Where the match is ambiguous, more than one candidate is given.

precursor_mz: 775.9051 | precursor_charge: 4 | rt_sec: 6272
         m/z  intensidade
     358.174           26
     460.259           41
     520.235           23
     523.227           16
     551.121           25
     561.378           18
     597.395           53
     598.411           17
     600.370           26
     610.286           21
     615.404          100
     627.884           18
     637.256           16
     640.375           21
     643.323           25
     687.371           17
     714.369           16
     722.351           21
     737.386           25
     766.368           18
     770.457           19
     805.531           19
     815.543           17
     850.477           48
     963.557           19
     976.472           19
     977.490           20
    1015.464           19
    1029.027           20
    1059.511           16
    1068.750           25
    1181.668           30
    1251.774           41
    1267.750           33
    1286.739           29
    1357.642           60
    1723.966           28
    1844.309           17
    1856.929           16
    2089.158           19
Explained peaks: 737.386 -> y6, 850.477 -> y7, 963.557 -> y8, 358.174 -> b3, 977.490 -> b17++
Assignment: NKDQEVNFQEYVAFLGALALIYNEALK (prob. 60%)

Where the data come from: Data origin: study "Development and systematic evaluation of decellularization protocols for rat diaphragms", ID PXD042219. The biological material was derived from Rattus norvegicus. About 5 mg decellularized diaphragm tissue was homogenized and lyophilized, then digested by filter-aided sample preparation (FASP). Nano-LC (UltiMate 3000) coupled to an ESI-QTOF Impact II mass spectrometer. Peptides were produced with trypsin as the protease. Instrument: impact II.